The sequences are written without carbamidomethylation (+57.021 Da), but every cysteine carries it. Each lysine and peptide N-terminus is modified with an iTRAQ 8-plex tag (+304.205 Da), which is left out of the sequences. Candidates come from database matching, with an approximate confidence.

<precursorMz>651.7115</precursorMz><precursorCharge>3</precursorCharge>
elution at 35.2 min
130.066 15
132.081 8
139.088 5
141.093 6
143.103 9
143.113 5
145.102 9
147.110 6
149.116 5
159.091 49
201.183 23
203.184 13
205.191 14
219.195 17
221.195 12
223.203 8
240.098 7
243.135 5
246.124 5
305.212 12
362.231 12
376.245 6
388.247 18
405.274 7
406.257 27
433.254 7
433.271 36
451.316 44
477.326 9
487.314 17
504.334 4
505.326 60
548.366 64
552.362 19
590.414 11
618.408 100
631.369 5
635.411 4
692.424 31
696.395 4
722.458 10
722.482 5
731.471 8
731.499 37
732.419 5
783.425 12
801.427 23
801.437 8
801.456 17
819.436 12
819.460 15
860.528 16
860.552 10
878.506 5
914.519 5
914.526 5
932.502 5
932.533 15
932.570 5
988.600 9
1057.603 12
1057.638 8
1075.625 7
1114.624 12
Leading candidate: TVIIEQSWGSPK (very high)
Chemical formula: C75[13C]14H145N21[15N]2O25
Monoisotopic mass: 1952.1192 Da
Error: -3.4 ppm
Matched intensity: 53%
Source protein: 60 kDa heat shock protein, mitochondrial (A0ABI7YC12)
Location: 61-72
Organism: Felis catus
Neutral mass: 1952.113 Da
Order not fixed by the main ion series: none
Matched peaks: 159.091 is Imm-W, 243.135 is int IE, 305.212 is intact tag, 406.257 is b1, 451.316 is y1, 477.326 is a2, 487.314 is b2-H2O, 505.326 is b2, 548.366 is y2, 590.414 is a3, 618.408 is b3, 635.411 is y3, 692.424 is y4, 731.499 is b4, 860.528 is b5, 878.506 is y5, 988.600 is b6, 1057.603 is b7-H2O, 1075.625 is b7

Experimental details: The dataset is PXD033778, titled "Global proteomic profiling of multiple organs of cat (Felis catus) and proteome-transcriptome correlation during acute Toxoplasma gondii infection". The sample material stems from Felis catus. The sample: time: 7 days post-infection. Peptides were generated by digestion with trypsin. The instrument was TripleTOF 5600.